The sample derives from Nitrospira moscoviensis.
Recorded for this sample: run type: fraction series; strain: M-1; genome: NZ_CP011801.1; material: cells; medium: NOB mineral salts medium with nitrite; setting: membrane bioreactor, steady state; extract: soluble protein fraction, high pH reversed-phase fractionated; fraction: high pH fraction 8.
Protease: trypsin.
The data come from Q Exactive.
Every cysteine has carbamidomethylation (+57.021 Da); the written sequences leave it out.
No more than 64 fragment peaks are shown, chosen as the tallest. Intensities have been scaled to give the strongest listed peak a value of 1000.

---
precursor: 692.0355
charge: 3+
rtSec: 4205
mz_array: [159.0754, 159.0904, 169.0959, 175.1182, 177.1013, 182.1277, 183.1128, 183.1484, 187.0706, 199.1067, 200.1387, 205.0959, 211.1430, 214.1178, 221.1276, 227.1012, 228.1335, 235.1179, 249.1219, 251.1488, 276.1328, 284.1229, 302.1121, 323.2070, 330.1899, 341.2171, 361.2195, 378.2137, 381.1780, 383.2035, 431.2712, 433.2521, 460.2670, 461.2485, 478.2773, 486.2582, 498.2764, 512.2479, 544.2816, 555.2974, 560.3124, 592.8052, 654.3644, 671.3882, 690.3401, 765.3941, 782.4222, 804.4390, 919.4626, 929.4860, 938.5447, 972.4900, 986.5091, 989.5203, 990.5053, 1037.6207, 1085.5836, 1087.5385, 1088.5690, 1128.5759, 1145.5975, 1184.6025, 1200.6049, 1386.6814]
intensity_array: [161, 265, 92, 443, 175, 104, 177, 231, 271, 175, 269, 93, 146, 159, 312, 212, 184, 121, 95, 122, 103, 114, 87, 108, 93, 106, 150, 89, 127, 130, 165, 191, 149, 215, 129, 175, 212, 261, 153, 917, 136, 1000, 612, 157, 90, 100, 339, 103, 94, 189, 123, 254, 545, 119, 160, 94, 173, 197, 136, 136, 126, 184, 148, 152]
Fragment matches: imm. W = 159.0904 | y1+ = 175.1182 | internal GF-CO = 177.1013 | internal PL-CO = 183.1484 | a2+ = 200.1387 | internal GF = 205.0959 | internal PL = 211.1430 | b2+ = 228.1335 | internal HP = 235.1179 | internal LH = 251.1488 | internal FQ = 276.1328 | internal WD = 302.1121 | b3-H2O+ = 323.2070 | b3+ = 341.2171 | y3+ = 361.2195 | y7-NH3++ = 383.2035 | b4-H2O+ = 460.2670 | b4-NH3+ = 461.2485 | b4+ = 478.2773 | b8-H2O++ = 486.2582 | y4+ = 498.2764 | internal PLWD = 512.2479 | y5+ = 555.2974 | y6+ = 654.3644 | b6-NH3+ = 671.3882 | y7-NH3+ = 765.3941 | y7+ = 782.4222 | y8+ = 929.4860 | b8-NH3+ = 972.4900 | y9+ = 986.5091 | b8+ = 989.5203 | y10+ = 1085.5836 | b9+ = 1088.5690 | b10-NH3+ = 1128.5759 | b10+ = 1145.5975 | y11+ = 1200.6049 | y12+ = 1386.6814
Top candidate: QVLHPLWDVGFQVGHSVR
Estimated probability: 99%
Modifications: none; Molecular formula: C96H144N28O24; Theoretical neutral mass: 2073.0908 Da; Backbone bonds with an ion: 14 of 17; Source protein: Bifunctional uridylyltransferase/uridylyl-removing enzyme (glnD, A0A0K2GAR8); Residues: 115-132; Neutral mass: 2073.085 Da; Order not shown by the fragments: Q1-V2, P5-L6, S16-V17